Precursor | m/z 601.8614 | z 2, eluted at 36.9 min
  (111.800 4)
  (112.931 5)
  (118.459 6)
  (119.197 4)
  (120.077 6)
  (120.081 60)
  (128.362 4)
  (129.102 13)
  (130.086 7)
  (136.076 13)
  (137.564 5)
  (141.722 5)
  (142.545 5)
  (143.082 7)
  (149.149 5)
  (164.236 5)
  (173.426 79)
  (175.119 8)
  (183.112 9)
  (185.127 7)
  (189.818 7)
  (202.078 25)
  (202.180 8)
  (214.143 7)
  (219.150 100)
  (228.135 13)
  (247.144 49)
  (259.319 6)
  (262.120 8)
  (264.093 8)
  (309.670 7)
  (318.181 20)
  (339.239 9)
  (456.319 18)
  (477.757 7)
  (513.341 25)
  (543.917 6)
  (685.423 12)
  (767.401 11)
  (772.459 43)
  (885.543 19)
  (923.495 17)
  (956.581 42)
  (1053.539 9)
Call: FVALSTAGPLVK
Certainty: 0.99
Elemental formula: C57H95N13O15
Theoretical neutral mass: 1201.7071 Da
Error: +1.0 ppm
Intensity explained: 56%
Bond coverage: 6 of 11
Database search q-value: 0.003
Neutral mass: 1201.708 Da
Peaks accounted for:
  (111.800 4) = ?
  (112.931 5) = ?
  (118.459 6) = ?
  (119.197 4) = ?
  (120.077 6) = ?
  (120.081 60) = imm F
  (128.362 4) = ?
  (129.102 13) = y1-H2O
  (130.086 7) = y1-NH3
  (136.076 13) = ?
  (137.564 5) = ?
  (141.722 5) = ?
  (142.545 5) = ?
  (143.082 7) = ?
  (149.149 5) = ?
  (164.236 5) = ?
  (173.426 79) = ?
  (175.119 8) = ?
  (183.112 9) = ?
  (185.127 7) = internal AL
  (189.818 7) = ?
  (202.078 25) = ?
  (202.180 8) = ?
  (214.143 7) = ?
  (219.150 100) = a2
  (228.135 13) = ?
  (247.144 49) = b2
  (259.319 6) = ?
  (262.120 8) = ?
  (264.093 8) = ?
  (309.670 7) = ?
  (318.181 20) = b3
  (339.239 9) = ?
  (456.319 18) = y4
  (477.757 7) = ?
  (513.341 25) = y5
  (543.917 6) = ?
  (685.423 12) = y7
  (767.401 11) = ?
  (772.459 43) = y8
  (885.543 19) = y9
  (923.495 17) = ?
  (956.581 42) = y10
  (1053.539 9) = ?

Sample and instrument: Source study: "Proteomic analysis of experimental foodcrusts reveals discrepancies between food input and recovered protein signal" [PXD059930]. Protease for the digest: trypsin. Acquisition details: instrument Orbitrap Fusion, fragmentation HCD.